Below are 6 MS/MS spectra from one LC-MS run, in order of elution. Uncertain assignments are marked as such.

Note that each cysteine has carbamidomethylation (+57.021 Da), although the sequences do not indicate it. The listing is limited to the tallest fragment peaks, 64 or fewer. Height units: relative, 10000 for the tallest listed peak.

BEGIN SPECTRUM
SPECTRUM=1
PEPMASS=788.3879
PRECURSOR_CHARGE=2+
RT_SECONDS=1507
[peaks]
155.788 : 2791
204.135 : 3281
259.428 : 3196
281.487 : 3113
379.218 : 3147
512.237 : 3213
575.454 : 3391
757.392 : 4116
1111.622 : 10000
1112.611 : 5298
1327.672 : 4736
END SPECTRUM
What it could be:
1. TM(+15.99)TDPAQQEQIIGK	low
Interpreted peaks: [(204.135, "y(2)"), (1111.622, "y(10)"), (1327.672, "y(12)")]

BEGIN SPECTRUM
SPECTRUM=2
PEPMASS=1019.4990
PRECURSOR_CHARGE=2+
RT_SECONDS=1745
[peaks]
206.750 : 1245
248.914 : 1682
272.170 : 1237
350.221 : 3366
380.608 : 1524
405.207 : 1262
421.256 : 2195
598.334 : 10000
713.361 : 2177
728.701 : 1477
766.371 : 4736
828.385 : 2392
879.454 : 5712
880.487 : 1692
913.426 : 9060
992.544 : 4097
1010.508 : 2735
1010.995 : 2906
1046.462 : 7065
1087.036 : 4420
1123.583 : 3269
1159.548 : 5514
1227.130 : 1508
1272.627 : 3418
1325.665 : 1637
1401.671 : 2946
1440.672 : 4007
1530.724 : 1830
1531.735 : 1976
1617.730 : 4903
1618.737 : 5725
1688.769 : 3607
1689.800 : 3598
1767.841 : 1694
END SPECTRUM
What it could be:
1. IVHASEEILMSDDPASAPR	high
Mass error: -0.1 ppm
Bond coverage: 13 of 18
From protein: Phosphate acyltransferase (plsX, A0A0D8FVR4)
Location: 53-71
Stretches of unproven order: I1-V2, P14-A17, P18-R19
Interpreted peaks: [(272.170, "y(2)"), (598.334, "y(6)"), (713.361, "y(7)"), (828.385, "y(8)"), (1046.462, "y(10)"), (1159.548, "y(11)"), (1272.627, "y(12)"), (1401.671, "y(13)"), (1530.724, "y(14)"), (1617.730, "y(15)"), (1688.769, "y(16)"), (913.426, "y(17)++"), (350.221, "b(3)"), (421.256, "b(4)"), (766.371, "b(7)"), (879.454, "b(8)"), (992.544, "b(9)"), (1123.583, "b(10)"), (1325.665, "b(12)"), (1440.672, "b(13)"), (1010.508, "parent-H2O++"), (1010.995, "parent-NH3++"), (1531.735, "y(14) isotope"), (1618.737, "y(15) isotope")]

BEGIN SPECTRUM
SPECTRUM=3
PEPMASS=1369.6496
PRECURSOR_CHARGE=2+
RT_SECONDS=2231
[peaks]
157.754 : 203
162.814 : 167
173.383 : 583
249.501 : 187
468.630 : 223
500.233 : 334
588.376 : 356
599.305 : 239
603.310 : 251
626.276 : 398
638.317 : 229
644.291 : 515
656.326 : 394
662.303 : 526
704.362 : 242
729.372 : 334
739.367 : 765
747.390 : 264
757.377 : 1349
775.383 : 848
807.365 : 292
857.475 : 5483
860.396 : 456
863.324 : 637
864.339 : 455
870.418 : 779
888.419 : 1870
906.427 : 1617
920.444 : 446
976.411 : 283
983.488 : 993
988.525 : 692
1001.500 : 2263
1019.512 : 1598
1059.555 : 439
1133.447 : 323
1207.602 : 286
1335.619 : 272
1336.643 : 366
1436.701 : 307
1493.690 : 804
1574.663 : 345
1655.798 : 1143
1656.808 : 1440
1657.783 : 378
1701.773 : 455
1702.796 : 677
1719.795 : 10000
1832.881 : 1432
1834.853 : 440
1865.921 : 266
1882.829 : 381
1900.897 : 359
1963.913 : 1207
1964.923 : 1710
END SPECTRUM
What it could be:
1. TTDVTGSIMLPEGTEM(+15.99)AMPGDNITIK	fairly high
Mass error: -0.5 ppm
Bond coverage: 11 of 25
From protein: Elongation factor Tu (tuf, A0A0D8FWX0)
Location: 336-361
Stretches of unproven order: T1-S7, P11-E12, E15-M16, P19-D21, N22-K26
Interpreted peaks: [(588.376, "y(5)"), (857.475, "y(8)"), (988.525, "y(9)"), (1059.555, "y(10)"), (1335.619, "y(12)"), (1436.701, "y(13)"), (1493.690, "y(14)"), (1719.795, "y(16)"), (860.396, "y(16)++"), (1832.881, "y(17)"), (1963.913, "y(18)"), (662.303, "b(7)"), (775.383, "b(8)"), (906.427, "b(9)"), (1019.512, "b(10)"), (1655.798, "y(16)-CH4SO"), (1701.773, "y(16)-H2O"), (1702.796, "y(16)-NH3"), (500.233, "b(5)-H2O"), (644.291, "b(7)-H2O"), (757.377, "b(8)-H2O"), (888.419, "b(9)-H2O"), (1001.500, "b(10)-H2O"), (747.390, "a(8)"), (1656.808, "y(16)-CH4SO isotope"), (1964.923, "y(18) isotope")]

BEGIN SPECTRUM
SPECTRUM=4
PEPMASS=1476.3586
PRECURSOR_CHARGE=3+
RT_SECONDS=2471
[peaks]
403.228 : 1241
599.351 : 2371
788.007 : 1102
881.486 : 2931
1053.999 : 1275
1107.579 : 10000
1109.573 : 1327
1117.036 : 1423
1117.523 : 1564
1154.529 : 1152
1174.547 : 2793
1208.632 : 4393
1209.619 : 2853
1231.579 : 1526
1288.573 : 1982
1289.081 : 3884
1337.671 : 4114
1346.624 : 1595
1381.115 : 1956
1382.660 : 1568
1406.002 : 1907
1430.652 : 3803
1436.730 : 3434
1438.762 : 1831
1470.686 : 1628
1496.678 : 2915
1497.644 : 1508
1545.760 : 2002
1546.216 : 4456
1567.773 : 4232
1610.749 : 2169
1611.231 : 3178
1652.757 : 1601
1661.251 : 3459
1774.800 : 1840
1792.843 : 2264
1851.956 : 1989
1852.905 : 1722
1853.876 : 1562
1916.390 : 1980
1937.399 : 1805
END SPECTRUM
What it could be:
1. VDVGWSEAPEAHHWELFLQDNDGGAVMVETPEGPQPVEVR	fairly high
Mass error: -1.4 ppm
Bond coverage: 10 of 39
From protein: Uncharacterized protein (FEAC_01460, A0A0D8FYK0)
Location: 15-54
Stretches of unproven order: V1-D22, G23-A25, P31-E32, G33-Q35, P36-V37, E38-R40
Interpreted peaks: [(403.228, "y(3)"), (599.351, "y(5)"), (881.486, "y(8)"), (1107.579, "y(10)"), (1208.632, "y(11)"), (1337.671, "y(12)"), (1436.730, "y(13)"), (1567.773, "y(14)"), (1851.956, "y(18)"), (1288.573, "b(22)++"), (1381.115, "b(25)++"), (1430.652, "b(26)++"), (1470.686, "parent-NH3+++"), (1289.081, "b(22)++ isotope")]

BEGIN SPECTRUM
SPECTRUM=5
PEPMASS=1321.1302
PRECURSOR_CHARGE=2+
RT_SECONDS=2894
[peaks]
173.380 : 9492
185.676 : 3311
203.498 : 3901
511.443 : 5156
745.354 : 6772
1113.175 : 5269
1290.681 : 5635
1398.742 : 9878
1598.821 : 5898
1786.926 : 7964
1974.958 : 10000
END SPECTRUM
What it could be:
1. M(+15.99)FASDVGMSTTVDALQLLGGYGYTK	low
2. MFASDVGM(+15.99)STTVDALQLLGGYGYTK	very low
Positional isomers that this scan does not fully resolve.
Interpreted peaks (best match): [(745.354, "y(7)"), (1398.742, "y(13)"), (1598.821, "y(15)"), (1786.926, "y(17)"), (1974.958, "y(19)")]

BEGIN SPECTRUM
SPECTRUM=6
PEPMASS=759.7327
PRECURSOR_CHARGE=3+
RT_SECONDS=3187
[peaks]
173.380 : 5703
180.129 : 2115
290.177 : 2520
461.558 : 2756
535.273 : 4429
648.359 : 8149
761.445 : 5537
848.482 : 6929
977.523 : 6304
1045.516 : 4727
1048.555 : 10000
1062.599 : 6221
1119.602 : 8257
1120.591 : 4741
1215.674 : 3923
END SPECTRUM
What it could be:
1. AMLANLCASLIAAESILTTDAK	fairly high
Mass error: +0.3 ppm
Bond coverage: 8 of 21
From protein: Large ribosomal subunit protein bL17 (rplQ, A0A0D8FXQ4)
Location: 21-42
Stretches of unproven order: A1-L10, T18-K22
Interpreted peaks: [(535.273, "y(5)"), (648.359, "y(6)"), (761.445, "y(7)"), (848.482, "y(8)"), (977.523, "y(9)"), (1048.555, "y(10)"), (1119.602, "y(11)"), (1045.516, "b(10)")]

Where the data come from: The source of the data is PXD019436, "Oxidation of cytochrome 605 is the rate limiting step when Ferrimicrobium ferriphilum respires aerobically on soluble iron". Sample organism: Ferrimicrobium acidiphilum DSM 19497. Recorded for this sample: strain: DSM 19497; material: cells. Protein cleavage by trypsin. The peptide ions were fragmented by HCD; the mass spectrometer was Orbitrap Fusion.